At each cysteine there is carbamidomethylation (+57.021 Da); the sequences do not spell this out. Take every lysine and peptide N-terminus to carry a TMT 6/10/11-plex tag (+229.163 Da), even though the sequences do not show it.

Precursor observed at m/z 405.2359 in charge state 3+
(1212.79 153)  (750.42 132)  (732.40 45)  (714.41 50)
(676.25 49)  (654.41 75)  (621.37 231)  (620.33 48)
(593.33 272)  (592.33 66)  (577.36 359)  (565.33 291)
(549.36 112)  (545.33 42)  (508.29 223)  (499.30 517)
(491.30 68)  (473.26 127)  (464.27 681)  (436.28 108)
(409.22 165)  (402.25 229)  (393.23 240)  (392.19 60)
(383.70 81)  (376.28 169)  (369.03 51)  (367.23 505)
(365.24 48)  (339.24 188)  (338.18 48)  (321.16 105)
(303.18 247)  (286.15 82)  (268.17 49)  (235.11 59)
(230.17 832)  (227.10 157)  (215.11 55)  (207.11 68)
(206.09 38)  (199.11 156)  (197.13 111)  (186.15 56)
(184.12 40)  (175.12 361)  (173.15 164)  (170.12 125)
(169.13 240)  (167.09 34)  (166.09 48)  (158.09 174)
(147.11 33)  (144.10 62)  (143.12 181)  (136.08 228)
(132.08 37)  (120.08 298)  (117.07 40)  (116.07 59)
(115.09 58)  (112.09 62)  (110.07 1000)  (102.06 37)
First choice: HPEIVAYR
Confidence: 99%
Alternatives: nothing close
Mods: only the fixed ones
Chemical formula: C53[13C]4H89N14[15N]O14
Explained intensity: 47%
Backbone bonds with an ion: 7 of 7
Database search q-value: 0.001
Protein match: Succinate--CoA ligase [ADP-forming] subunit beta (sucC, Q0KE75)
Residues: 226-233
Species: Cupriavidus necator
Order not fixed by the main ion series: none
Peak labels:
(1212.79 153)[unknown]  (750.42 132)[y6]  (732.40 45)[y6-H2O]  (714.41 50)[unknown]
(676.25 49)[unknown]  (654.41 75)[unknown]  (621.37 231)[y5]  (620.33 48)[unknown]
(593.33 272)[b3]  (592.33 66)[unknown]  (577.36 359)[unknown]  (565.33 291)[a3]
(549.36 112)[unknown]  (545.33 42)[unknown]  (508.29 223)[y4]  (499.30 517)[unknown]
(491.30 68)[unknown]  (473.26 127)[unknown]  (464.27 681)[unknown]  (436.28 108)[unknown]
(409.22 165)[y3]  (402.25 229)[unknown]  (393.23 240)[unknown]  (392.19 60)[y3-NH3]
(383.70 81)[unknown]  (376.28 169)[unknown]  (369.03 51)[unknown]  (367.23 505)[b1]
(365.24 48)[unknown]  (339.24 188)[a1]  (338.18 48)[y2]  (321.16 105)[y2-NH3]
(303.18 247)[unknown]  (286.15 82)[unknown]  (268.17 49)[unknown]  (235.11 59)[unknown]
(230.17 832)[tag ion]  (227.10 157)[unknown]  (215.11 55)[unknown]  (207.11 68)[unknown]
(206.09 38)[unknown]  (199.11 156)[unknown]  (197.13 111)[unknown]  (186.15 56)[unknown]
(184.12 40)[b1²⁺]  (175.12 361)[y1]  (173.15 164)[unknown]  (170.12 125)[unknown]
(169.13 240)[unknown]  (167.09 34)[unknown]  (166.09 48)[unknown]  (158.09 174)[y1-NH3]
(147.11 33)[unknown]  (144.10 62)[unknown]  (143.12 181)[unknown]  (136.08 228)[imm Y]
(132.08 37)[unknown]  (120.08 298)[unknown]  (117.07 40)[unknown]  (116.07 59)[unknown]
(115.09 58)[unknown]  (112.09 62)[imm R-NH3]  (110.07 1000)[imm H]  (102.06 37)[imm E]

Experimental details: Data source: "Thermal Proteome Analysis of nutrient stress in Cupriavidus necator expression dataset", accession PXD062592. The biological source of the sample is Cupriavidus necator H16. The sample: strain: H16; material: cells. The sample was digested using trypsin. Spectra were acquired on Q Exactive. Note that fragments of known charge are reported as if singly charged.